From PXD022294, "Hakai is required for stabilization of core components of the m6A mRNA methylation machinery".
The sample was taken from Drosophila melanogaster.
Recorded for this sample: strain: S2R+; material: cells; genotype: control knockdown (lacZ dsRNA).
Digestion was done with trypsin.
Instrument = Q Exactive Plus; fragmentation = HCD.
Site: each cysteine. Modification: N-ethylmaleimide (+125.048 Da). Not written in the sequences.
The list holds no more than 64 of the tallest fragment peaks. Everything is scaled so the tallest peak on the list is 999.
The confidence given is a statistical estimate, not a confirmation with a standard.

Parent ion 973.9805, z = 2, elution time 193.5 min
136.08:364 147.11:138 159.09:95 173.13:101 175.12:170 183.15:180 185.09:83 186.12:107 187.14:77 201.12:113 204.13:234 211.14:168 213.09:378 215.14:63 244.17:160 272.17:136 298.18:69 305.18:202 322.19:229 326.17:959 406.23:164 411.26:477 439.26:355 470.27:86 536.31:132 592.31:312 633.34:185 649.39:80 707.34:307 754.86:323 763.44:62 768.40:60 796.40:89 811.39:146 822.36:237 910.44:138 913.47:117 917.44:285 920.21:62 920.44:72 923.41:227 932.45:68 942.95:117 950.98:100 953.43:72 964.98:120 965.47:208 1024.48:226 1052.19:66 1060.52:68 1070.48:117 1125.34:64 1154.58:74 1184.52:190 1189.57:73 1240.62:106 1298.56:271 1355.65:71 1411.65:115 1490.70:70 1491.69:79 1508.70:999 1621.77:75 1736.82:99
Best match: IPDLPINNFTN[Deamidated]DWTTGK
ID confidence: high
Elemental formula: C88H131N21O29 | Precursor mass error: +2.2 ppm | Protein: Filamin-A (cher, Q9VEN1) | Taxon: Drosophila melanogaster | Observed mass: 1945.946 Da | Residues whose order the peaks leave open: none
Fragment assignments:
136.08 364 ?
147.11 138 y1
159.09 95 W immonium
173.13 101 ?
175.12 170 ?
183.15 180 a2
185.09 83 internal-PD-CO
186.12 107 y2-H2O
187.14 77 ?
201.12 113 ?
204.13 234 y2
211.14 168 b2
213.09 378 internal-PD
215.14 63 ?
244.17 160 ?
272.17 136 ?
298.18 69 a3
305.18 202 y3
322.19 229 ?
326.17 959 b3
406.23 164 y4
411.26 477 a4
439.26 355 b4
470.27 86 ?
536.31 132 b5
592.31 312 y5
633.34 185 ?
649.39 80 b6
707.34 307 y6
754.86 323 y13++
763.44 62 b7
768.40 60 ?
796.40 89 ?
811.39 146 y14++
822.36 237 y7
910.44 138 ?
913.47 117 ?
917.44 285 y16++
920.21 62 ?
920.44 72 ?
923.41 227 y8
932.45 68 ?
942.95 117 ?
950.98 100 ?
953.43 72 ?
964.98 120 precursor-H2O++
965.47 208 precursor-NH3++
1024.48 226 ?
1052.19 66 ?
1060.52 68 ?
1070.48 117 y9
1125.34 64 ?
1154.58 74 ?
1184.52 190 y10
1189.57 73 ?
1240.62 106 b11
1298.56 271 y11
1355.65 71 b12
1411.65 115 y12
1490.70 70 y13-H2O
1491.69 79 y13-NH3
1508.70 999 y13
1621.77 75 y14
1736.82 99 y15